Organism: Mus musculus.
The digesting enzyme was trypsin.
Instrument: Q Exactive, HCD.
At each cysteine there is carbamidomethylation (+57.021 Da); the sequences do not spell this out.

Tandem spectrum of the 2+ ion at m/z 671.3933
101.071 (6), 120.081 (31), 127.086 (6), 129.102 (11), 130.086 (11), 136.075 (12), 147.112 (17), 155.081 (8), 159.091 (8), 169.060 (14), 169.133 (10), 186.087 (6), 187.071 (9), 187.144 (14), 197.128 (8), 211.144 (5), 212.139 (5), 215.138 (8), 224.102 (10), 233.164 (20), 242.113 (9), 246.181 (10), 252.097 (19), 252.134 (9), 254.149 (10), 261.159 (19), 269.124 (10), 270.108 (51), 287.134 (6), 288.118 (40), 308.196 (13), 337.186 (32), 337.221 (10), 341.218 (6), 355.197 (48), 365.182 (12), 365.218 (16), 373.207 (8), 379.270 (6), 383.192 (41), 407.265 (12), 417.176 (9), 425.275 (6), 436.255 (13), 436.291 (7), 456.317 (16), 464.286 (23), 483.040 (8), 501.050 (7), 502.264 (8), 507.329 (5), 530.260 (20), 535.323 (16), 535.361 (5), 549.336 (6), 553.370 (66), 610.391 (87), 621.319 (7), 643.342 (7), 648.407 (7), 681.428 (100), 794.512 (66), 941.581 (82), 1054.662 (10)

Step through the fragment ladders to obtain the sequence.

The neutral mass calculated from the precursor m/z 671.3933 and charge 2+ is 1340.772 Da.

y ladder (C-terminus first), start = water + proton (19.018):
y1 147.112: +128.094 = K
y2 246.181: +99.069 = V
y4 456.317: +210.136 = a gap that fits L/I + P (order open)
y5 553.370: +97.053 = P
y6 610.391: +57.021 = G
y7 681.428: +71.037 = A
y8 794.512: +113.084 = L/I
y9 941.581: +147.069 = F
y10 1054.662: +113.081 = L/I
From the last y ion up to MH+: 287.12 = a gap that fits T + W (order open)

For the b series, read from the N-terminus and start from a proton (1.007):
b? 187.071: +186.064 = a gap that fits W, or A + D, or E + G (order open)
b? 288.118: +101.047 = T

These steps get as far as (186.064 Da)TLFLAGP(210.136 Da)VK, leaving the gaps open. Any L could be I.

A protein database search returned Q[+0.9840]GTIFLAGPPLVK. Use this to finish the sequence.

Q[+0.9840]G accounts for the 186.064 gap (calc. 186.064).
PL accounts for the 210.136 gap (calc. 210.137).
Its calculated mass is 1340.770 Da, and the precursor gives 1340.772.

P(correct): 0.99
Explained peaks: 120.08 (immonium F), 127.09 (GP-CO internal), 129.10 (y1-H2O), 130.09 (y1-NH3), 147.11 (y1), 155.08 (GP internal), 169.06 (b2-H2O), 187.07 (b2), 187.14 (TI-CO internal), 197.13 (TI-H2O internal), 211.14 (PL internal), 215.14 (TI internal), 233.16 (IF-CO internal), 246.18 (y2), 252.13 (GPP internal), 261.16 (IF internal), 270.11 (b3-H2O), 288.12 (b3), 308.20 (PPL internal), 341.22 (y7²⁺), 365.22 (GPPL internal), 383.19 (b4-H2O), 407.27 (PPLV internal), 456.32 (y4), 530.26 (b5-H2O), 553.37 (y5), 610.39 (y6), 643.34 (b6-H2O), 681.43 (y7), 794.51 (y8), 941.58 (y9), 1054.66 (y10)